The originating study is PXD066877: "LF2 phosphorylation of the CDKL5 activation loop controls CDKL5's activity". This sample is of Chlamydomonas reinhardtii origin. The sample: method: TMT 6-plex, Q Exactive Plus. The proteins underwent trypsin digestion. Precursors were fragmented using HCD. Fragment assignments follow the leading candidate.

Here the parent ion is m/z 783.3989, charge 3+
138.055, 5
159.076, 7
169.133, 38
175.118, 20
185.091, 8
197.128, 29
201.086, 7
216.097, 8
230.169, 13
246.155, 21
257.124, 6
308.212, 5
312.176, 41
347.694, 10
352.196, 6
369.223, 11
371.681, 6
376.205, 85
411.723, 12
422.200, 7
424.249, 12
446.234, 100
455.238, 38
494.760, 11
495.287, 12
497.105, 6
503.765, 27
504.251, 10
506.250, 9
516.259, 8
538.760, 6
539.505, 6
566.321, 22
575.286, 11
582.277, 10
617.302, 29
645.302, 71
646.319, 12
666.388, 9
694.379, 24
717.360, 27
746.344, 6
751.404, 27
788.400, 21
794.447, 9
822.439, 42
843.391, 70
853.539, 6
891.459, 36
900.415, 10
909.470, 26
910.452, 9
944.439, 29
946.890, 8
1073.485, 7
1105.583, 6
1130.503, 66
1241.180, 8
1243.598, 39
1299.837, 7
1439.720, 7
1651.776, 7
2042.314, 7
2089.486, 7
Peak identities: 175.118 -> y1; 246.155 -> y2; 617.302 -> y5; 746.344 -> y6; 843.391 -> y7; 422.200 -> y7 2+; 944.439 -> y8; 1073.485 -> y9; 1130.503 -> y10; 1243.598 -> y11; 1439.720 -> y13; 424.249 -> b2; 495.287 -> b3; 566.321 -> b4; 312.176 -> b5 2+; 694.379 -> b6; 347.694 -> b6 2+; 751.404 -> b7; 376.205 -> b7 2+; 822.439 -> b8; 411.723 -> b8 2+; 909.470 -> b9; 455.238 -> b9 2+; 503.765 -> b10 2+; 1105.583 -> b11; 891.459 -> b9-H2O; 446.234 -> b9-H2O 2+; 494.760 -> b10-H2O 2+; 666.388 -> a6; 794.447 -> a8; 159.076 -> internal AS; 169.133 -> internal PV-CO; 185.091 -> internal SP; 197.128 -> internal PV; 201.086 -> internal EA; 216.097 -> internal GAS; 257.124 -> internal AGAG; 230.169 -> cleaved tag
Putative IDs:
1. [+229.1629]-GHAAGAGASPVLGETPENQEAR [99%]
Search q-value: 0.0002 | Protein match: Uncharacterized protein (CHLRE_10g432450v5, A0A2K3D9Y6) | Location: 817-838 | Species: Chlamydomonas reinhardtii | Measured neutral mass: 2347.175 Da